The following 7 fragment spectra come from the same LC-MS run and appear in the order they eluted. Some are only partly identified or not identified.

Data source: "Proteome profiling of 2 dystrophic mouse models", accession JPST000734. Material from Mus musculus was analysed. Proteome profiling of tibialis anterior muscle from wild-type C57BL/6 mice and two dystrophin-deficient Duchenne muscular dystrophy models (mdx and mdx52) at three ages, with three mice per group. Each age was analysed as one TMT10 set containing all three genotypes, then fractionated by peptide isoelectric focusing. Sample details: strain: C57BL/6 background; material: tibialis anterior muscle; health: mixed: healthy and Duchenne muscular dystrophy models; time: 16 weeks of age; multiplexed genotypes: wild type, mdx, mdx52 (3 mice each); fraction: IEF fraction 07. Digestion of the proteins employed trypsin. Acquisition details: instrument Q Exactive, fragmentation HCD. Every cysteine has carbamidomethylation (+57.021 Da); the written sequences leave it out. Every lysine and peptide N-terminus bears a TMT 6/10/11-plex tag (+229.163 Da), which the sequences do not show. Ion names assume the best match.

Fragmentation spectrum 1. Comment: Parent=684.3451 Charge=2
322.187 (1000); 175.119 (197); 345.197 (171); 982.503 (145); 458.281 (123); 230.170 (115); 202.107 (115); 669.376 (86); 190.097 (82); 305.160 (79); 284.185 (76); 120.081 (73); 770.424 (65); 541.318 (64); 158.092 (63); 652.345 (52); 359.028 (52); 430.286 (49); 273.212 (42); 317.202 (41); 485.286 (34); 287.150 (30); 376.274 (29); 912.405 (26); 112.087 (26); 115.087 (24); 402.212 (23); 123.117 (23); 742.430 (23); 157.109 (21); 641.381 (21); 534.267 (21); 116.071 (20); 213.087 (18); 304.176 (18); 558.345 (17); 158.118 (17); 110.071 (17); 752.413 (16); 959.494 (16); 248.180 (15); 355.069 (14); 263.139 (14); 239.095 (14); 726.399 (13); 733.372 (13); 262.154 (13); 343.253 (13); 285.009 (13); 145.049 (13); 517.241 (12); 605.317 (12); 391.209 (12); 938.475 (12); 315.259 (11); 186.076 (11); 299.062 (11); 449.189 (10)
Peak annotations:
175.119 y1 +R
322.187 y2 +F
534.267 y4 +PN(deam)
345.197 b1 +D
458.281 b2 +L
605.317 b3 +M(ox)
733.372 b4 +Q
157.109 y1-H2O
158.092 y1-NH3
304.176 y2-H2O
305.160 y2-NH3
517.241 y4-NH3
959.494 y8-CH4SO
541.318 b3-CH4SO
669.376 b4-CH4SO
770.424 b5-CH4SO
982.503 b7-CH4SO
317.202 a1
430.286 a2
652.345 parent-CH4SO^2
213.087 internal PN(deam)
112.087 Imm-R-NH3
120.081 Imm-F
230.170 tag ion
Proposed peptides:
#1 DLM(ox)QTPN(deam)FR | secure
Formula: C56[13C]4H95N14[15N]O19S
Calculated mass: 1366.6754 Da
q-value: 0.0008
Protein match: Glycerol-3-phosphate dehydrogenase [NAD(+)], cytoplasmic (Gpd1, P13707)
Stretches of unproven order: P6-N7

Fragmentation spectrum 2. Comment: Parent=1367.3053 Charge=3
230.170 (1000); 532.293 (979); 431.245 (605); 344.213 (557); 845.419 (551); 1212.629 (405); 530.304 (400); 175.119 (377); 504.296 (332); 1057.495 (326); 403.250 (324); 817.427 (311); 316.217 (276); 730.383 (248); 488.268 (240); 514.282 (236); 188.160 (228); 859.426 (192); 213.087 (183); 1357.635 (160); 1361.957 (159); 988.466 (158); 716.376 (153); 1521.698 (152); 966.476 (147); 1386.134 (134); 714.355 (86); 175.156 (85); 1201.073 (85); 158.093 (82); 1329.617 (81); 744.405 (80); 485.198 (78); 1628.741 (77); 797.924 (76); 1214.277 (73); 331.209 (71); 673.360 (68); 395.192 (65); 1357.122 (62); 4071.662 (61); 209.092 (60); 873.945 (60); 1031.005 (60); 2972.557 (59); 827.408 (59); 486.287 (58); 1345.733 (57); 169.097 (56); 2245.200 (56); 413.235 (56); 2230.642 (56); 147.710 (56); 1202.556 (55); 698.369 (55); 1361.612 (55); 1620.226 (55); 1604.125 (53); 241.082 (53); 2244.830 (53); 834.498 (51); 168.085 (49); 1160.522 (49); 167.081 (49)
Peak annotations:
175.119 y1 +R
331.209 y3 +GV
530.304 y5 +AQ
730.383 y7 +AE
859.426 y8 +E
988.466 y9 +E
1345.733 y10 +K
673.360 y10^2
744.405 y12^2 +AA
966.476 y16^2
1031.005 y17^2 +E
1357.122 y23^2
1521.698 y27^2
344.213 b1 +N
431.245 b2 +S
532.293 b3 +T
716.376 b5 +PS
845.419 b6 +E
1057.495 b8 +PD
1329.617 b11 +SGQ
158.093 y1-NH3
413.235 b2-H2O
514.282 b3-H2O
698.369 b5-H2O
827.408 b6-H2O
316.217 a1
403.250 a2
504.296 a3
817.427 a6
169.097 internal PA
213.087 internal PD
395.192 internal PPAE
485.198 internal PDSGQ
230.170 tag ion
Proposed peptides:
#1 NSTPSEPDSGQGPPAEEEEGEEEAAKEEAEAQGVR via the M+1 peak | secure
Formula: C162[13C]8H266N44[15N]2O71
Calculated mass: 4097.8827 Da
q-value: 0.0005
Protein match: Hepatoma-derived growth factor (Hdgf, P51859)
Stretches of unproven order: P4-S5, P7-D8, S9-Q11, P13-E18, G20-E23, A29-E30, A31-Q32, G33-V34

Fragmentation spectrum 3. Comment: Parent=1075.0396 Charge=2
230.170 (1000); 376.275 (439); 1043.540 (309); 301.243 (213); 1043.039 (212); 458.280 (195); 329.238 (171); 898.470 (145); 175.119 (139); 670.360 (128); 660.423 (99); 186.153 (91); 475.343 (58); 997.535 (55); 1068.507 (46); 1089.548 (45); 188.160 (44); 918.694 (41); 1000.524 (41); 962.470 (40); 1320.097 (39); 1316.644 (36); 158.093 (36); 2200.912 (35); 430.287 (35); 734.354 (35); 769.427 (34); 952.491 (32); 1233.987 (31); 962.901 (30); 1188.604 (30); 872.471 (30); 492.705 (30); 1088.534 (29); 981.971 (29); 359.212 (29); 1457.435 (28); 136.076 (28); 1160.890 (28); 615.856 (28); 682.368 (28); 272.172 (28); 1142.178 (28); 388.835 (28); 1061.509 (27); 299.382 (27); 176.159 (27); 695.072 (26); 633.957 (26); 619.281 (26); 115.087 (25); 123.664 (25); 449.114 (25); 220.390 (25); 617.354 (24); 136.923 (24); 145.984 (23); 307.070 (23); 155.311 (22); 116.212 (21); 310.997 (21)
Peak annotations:
376.275 y1 +K
475.343 y2 +V
660.423 y4 +AN
872.471 y6 +D(-h2o)D
1088.534 y8 +SE
1316.644 y10 +EV
329.238 b1 +V
458.280 b2 +E
734.354 b4 +M(ox)E
962.470 b6 +VE
670.360 b4-CH4SO
769.427 b5-CH4SO
898.470 b6-CH4SO
997.535 b7-CH4SO
301.243 a1
430.287 a2
1043.039 parent-CH4SO^2
230.170 tag ion
1043.540 parent-CH4SO^2+i
Proposed peptides:
#1 VEM(ox)EVEVSED(-h2o)DANVK | uncertain
#2 VEM(ox)EVEVSEDD(-h2o)ANVK | uncertain
Positional isomers that this scan does not fully resolve.
Protein match: Myosin-binding protein C, slow-type (Mybpc1, A0A571BEN1)

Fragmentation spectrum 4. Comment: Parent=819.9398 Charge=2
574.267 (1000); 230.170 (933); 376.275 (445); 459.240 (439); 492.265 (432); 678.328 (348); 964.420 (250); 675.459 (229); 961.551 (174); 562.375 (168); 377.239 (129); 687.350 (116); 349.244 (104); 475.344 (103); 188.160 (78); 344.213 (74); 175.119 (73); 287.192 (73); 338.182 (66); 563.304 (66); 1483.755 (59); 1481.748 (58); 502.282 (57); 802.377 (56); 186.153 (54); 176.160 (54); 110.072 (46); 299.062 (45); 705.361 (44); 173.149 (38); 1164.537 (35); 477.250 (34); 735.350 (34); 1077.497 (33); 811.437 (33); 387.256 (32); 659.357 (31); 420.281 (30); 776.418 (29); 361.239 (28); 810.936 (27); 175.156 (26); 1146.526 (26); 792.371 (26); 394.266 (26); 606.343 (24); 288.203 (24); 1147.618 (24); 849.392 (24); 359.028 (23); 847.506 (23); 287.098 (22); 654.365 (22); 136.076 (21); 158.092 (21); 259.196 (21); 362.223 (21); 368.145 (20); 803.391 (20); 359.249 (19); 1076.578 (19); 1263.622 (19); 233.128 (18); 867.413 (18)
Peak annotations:
376.275 y1 +K
475.344 y2 +V
562.375 y3 +S
675.459 y4 +I
847.506 y6 +GD
961.551 y8 +GG
1076.578 y9 +D
1147.618 y10 +A
377.239 b1 +F
492.265 b2 +D
563.304 b3 +A
678.328 b4 +D
735.350 b5 +G
792.371 b6 +G
849.392 b7 +G
964.420 b8 +D
1077.497 b9 +I
1164.537 b10 +S
359.249 y1-NH3
1146.526 b10-H2O
349.244 a1
810.936 parent-H2O^2
287.098 internal DGGG
230.170 tag ion
811.437 parent-H2O^2+i
Proposed peptides:
#1 FDADGGGDISVK | secure
Formula: C66[13C]8H117N15[15N]2O24
Calculated mass: 1637.8666 Da
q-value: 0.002
Protein match: Troponin C, skeletal muscle (Tnnc2, P20801)
Peptide ends: one end was not made by the enzyme
Stretches of unproven order: none

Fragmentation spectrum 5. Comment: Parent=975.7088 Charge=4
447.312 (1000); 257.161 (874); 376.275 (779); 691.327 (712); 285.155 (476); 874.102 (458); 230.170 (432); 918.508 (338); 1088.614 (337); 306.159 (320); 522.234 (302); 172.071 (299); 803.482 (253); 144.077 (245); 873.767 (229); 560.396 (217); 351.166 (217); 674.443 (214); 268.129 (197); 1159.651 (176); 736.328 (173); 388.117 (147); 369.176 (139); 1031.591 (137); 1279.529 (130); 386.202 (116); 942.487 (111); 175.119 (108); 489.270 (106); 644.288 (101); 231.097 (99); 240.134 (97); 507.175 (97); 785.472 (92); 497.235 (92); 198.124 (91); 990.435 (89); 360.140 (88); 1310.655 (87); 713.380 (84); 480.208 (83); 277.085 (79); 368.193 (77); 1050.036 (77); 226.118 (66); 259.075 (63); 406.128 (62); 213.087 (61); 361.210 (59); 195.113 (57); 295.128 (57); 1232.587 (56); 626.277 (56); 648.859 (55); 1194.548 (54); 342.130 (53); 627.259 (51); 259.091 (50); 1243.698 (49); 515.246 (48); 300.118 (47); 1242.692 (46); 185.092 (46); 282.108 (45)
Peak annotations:
175.119 y1 +R
306.159 y2 +M
522.234 y4 +SE
736.328 y6 +VD
1194.548 y10
873.767 y20^3
361.210 b1 +M
489.270 b3 +GA
691.327 b5 +SD
990.435 b8 +PSD
1279.529 b11 +SSD
230.170 tag ion
874.102 y20^3+i
Proposed peptides:
#1 MGASDPSDSSDPQVAKEREEEPVFDVDSEMR via the M+2 peak | favoured
#2 MGASDPSDSSDPQ(deam)VAKEREEEPVFDVDSEMR via the M+1 peak | outside chance
Either deamidation, or the instrument picked a heavier isotope.
Protein match: Titin (Ttn, A2ASS6)

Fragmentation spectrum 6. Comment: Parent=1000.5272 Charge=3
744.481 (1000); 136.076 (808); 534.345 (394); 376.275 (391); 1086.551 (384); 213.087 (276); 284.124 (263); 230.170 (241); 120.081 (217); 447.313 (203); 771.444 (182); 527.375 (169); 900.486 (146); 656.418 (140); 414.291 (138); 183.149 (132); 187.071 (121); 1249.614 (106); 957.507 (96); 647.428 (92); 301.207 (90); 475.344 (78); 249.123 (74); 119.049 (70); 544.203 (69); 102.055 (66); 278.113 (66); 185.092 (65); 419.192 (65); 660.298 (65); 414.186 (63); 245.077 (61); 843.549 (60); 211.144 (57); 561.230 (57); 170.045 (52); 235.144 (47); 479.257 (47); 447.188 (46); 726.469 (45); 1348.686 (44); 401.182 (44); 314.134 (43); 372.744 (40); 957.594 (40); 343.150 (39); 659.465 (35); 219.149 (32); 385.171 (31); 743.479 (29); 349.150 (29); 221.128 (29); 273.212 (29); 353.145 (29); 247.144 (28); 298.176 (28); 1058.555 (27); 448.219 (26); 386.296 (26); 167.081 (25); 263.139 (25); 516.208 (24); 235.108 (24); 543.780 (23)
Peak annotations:
376.275 y1 +K
447.313 y2 +A
534.345 y3 +S
647.428 y4 +L
744.481 y5 +P
372.744 y5^2
843.549 y6 +V
957.594 y7 +N
301.207 b1 +A
414.291 b2 +L
527.375 b3 +I
656.418 b4 +E
771.444 b5 +D
900.486 b6 +E
957.507 b7 +G
1086.551 b8 +E
1249.614 b9 +Y
1348.686 b10 +V
726.469 y5-H2O
273.212 a1
386.296 a2
1058.555 a8
183.149 internal PL-CO
185.092 internal PD-CO
187.071 internal EG
211.144 internal PL
213.087 internal PD
219.149 internal VF-CO
221.128 internal FT-CO
235.108 internal AY
235.144 internal YV-CO
245.077 internal ED
247.144 internal VF
249.123 internal FT
263.139 internal YV
278.113 internal YN
284.124 internal PDA
298.176 internal PLS
314.134 internal TPD
349.150 internal AYN
385.171 internal TPDA
447.188 internal PDAY
448.219 internal AYNV
561.230 internal PDAYN
660.298 internal PDAYNV
102.055 Imm-E
120.081 Imm-F
136.076 Imm-Y
230.170 tag ion
Proposed peptides:
#1 ALIEDEGEYVFTPDAYNVPLSAK | secure
Formula: C132[13C]8H213N27[15N]2O43
Calculated mass: 2998.5581 Da
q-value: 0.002
Protein match: Myosin-binding protein C, slow-type (Mybpc1, A0A571BEN1)
Peptide ends: one end was not made by the enzyme
Stretches of unproven order: F11-Y16

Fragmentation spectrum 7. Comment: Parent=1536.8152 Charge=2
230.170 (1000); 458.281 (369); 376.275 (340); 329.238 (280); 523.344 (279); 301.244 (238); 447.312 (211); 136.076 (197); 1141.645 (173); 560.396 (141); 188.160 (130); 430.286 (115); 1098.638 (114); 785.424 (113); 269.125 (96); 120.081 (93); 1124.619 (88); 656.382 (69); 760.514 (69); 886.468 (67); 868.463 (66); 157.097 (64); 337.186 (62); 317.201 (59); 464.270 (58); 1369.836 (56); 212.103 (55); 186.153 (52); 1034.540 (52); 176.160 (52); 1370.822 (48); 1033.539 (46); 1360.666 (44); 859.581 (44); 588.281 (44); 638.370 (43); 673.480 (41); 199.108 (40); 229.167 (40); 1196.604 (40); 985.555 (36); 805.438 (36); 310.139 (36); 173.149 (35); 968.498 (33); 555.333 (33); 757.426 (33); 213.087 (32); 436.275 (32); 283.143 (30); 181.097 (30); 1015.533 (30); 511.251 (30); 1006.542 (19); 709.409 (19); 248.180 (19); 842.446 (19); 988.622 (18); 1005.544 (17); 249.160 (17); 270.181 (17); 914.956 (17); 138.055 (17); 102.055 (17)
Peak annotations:
376.275 y1 +K
447.312 y2 +A
560.396 y3 +I
673.480 y4 +I
760.514 y5 +S
859.581 y6 +V
988.622 y7 +E
1369.836 y11
329.238 b1 +V
458.281 b2 +E
555.333 b3 +P
656.382 b4 +T
785.424 b5 +E
886.468 b6 +T
1033.539 b7 +F
1196.604 b8 +Y
638.370 b4-H2O
868.463 b6-H2O
1015.533 b7-H2O
301.244 a1
430.286 a2
757.426 a5
1005.544 a7
181.097 internal PT-H2O
199.108 internal PT
212.103 internal PN
213.087 internal DP
269.125 internal PNG
511.251 internal PNGLE
102.055 Imm-E
120.081 Imm-F
136.076 Imm-Y
230.170 tag ion
1006.542 a7+i
1034.540 b7+i
Proposed peptides:
#1 VEPTETFYYIDDPNGLEVSIIAK via the M+1 peak | probable
Formula: C136[13C]8H221N27[15N]2O44
Calculated mass: 3070.6156 Da
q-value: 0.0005
Protein match: Complement C3 (C3, P01027)
Stretches of unproven order: Y9-D12, P13-L16